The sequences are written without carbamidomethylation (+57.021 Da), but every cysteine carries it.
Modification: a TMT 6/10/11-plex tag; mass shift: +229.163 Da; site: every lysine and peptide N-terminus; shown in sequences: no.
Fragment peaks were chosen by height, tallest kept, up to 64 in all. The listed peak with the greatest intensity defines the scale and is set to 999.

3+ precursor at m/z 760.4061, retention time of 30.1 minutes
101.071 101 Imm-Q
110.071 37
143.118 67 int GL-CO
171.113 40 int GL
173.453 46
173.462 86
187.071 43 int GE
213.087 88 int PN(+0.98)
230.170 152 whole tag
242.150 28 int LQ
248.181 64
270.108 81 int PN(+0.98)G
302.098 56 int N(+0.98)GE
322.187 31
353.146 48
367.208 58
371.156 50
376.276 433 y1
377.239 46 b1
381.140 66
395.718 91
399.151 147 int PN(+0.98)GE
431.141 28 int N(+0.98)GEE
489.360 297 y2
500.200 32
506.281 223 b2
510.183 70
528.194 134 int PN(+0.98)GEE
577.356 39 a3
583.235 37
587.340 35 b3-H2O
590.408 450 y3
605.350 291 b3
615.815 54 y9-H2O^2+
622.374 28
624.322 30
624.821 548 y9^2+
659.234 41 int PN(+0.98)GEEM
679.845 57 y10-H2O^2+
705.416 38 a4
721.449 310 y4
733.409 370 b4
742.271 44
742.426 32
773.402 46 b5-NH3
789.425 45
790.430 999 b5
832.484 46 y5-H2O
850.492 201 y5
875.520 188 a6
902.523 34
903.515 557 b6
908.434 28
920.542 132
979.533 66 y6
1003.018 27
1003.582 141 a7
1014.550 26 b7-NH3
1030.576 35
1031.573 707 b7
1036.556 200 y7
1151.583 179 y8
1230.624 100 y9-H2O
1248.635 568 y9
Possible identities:
#1 FEVQGLQPN(+0.98)GEEMTLK | high, 99%
Mods: deamidation on N9
Chemical formula: C95[13C]8H165N21[15N]2O32S
Calculated mass: 2278.1921 Da
Cleavages seen: 15 of 15
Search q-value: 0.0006
Protein match: Ubiquitin-like modifier-activating enzyme 1 (UBA1, P22314)
Residues: 958-973
Species: Homo sapiens

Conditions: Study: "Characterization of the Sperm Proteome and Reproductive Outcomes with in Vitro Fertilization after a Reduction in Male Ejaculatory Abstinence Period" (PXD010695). Source species: Homo sapiens. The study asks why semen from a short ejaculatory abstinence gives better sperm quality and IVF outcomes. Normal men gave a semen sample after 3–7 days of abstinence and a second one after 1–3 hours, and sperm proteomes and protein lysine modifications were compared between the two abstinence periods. Sample details: material: sperm from semen; clinical group: normal. Digestion enzyme: trypsin. Fragmentation was carried out by HCD, with Orbitrap Fusion as the instrument.